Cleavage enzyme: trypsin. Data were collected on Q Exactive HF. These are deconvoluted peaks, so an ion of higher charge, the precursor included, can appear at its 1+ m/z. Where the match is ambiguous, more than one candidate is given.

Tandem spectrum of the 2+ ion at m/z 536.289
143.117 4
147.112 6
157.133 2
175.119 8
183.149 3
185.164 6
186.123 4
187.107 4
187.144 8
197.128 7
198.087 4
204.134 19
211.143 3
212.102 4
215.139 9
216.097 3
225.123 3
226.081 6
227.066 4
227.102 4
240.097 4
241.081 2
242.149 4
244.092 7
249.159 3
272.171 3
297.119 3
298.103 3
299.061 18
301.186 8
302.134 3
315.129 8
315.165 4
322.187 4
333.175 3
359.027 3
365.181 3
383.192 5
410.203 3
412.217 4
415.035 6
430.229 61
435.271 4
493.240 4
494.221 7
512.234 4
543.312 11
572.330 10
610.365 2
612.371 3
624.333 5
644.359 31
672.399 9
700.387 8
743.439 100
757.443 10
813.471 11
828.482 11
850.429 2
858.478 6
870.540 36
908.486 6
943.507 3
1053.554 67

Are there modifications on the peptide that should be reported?
No modification to report.

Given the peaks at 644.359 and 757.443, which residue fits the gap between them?
The two peaks differ by 113.084; this matches leucine or isoleucine (L/I), residue mass 113.084.

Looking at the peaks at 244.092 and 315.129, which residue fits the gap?
The separation is 71.037, consistent with alanine (A) at residue mass 71.037.

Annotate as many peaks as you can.
147.112 (y1 +K), 204.134 (y2 +G), 333.175 (y3 +E), 430.229 (y4 +P), 543.312 (y5 +L), 644.359 (y6 +T), 757.443 (y7 +L), 828.482 (y8 +A), 943.507 (y9 +D), 244.092 (b2 +QD), 315.129 (b3 +A), 186.123 (y2-H2O), 187.107 (y2-NH3), 315.165 (y3-H2O), 412.217 (y4-H2O), 226.081 (b2-H2O), 227.066 (b2-NH3), 297.119 (b3-H2O), 298.103 (b3-NH3), 410.203 (b4-H2O), 512.234 (b5-NH3), 624.333 (b6-H2O), 850.429 (b8-H2O), 216.097 (a2)

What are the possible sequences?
{"QDALTLPEGK": 0.99}